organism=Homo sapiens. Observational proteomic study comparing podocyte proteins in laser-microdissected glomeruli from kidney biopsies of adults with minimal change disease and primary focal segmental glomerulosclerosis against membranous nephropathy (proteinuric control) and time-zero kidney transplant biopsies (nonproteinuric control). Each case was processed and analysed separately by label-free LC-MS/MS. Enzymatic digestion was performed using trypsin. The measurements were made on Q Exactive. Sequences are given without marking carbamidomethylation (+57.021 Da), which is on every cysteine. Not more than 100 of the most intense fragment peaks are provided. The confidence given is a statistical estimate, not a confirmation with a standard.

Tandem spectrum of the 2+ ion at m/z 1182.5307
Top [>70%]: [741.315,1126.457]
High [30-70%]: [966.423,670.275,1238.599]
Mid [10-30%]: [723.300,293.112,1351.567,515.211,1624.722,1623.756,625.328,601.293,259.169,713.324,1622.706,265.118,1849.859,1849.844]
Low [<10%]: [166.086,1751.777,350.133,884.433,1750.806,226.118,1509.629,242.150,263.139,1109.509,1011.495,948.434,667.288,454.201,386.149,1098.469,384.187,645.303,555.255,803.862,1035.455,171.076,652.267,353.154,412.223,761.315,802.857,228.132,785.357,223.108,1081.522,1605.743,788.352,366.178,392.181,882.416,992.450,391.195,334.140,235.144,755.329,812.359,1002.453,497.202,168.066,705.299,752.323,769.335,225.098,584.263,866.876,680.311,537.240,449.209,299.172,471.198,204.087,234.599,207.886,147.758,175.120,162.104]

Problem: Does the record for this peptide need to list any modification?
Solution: No modifications to list.

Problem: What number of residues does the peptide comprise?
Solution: It contains 21 residues.

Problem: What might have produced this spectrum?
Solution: HSQTTDAPQCPQGTLQVYEGF
How sure: very high, 99%

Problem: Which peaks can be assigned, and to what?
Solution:
166.086 y1
223.108 y2
515.211 y4
1238.599 y11
1623.756 y14
225.098 b2
353.154 b3
454.201 b4
555.255 b5
670.275 b6
741.315 b7
966.423 b9
1126.457 b10
1351.567 b12
1509.629 b14
755.329 b14(2+)
1622.706 b15
1750.806 b16
1849.844 b17
334.140 y3-18
497.202 y4-18
1605.743 y14-18
537.240 b5-18
652.267 b6-18
723.300 b7-18
948.434 b9-18
667.288 b12-18(2+)
802.857 b15-18(2+)
866.876 b16-18(2+)
713.324 a7
226.118 PQ internal
228.132 QV internal
235.144 VY-28 internal
242.150 LQ internal
263.139 VY internal
265.118 YE-28 internal
293.112 YE internal
350.133 YEG internal
384.187 PQGT internal
386.149 PQC internal
391.195 QVY internal
392.181 VYE internal
625.328 PQGTLQ internal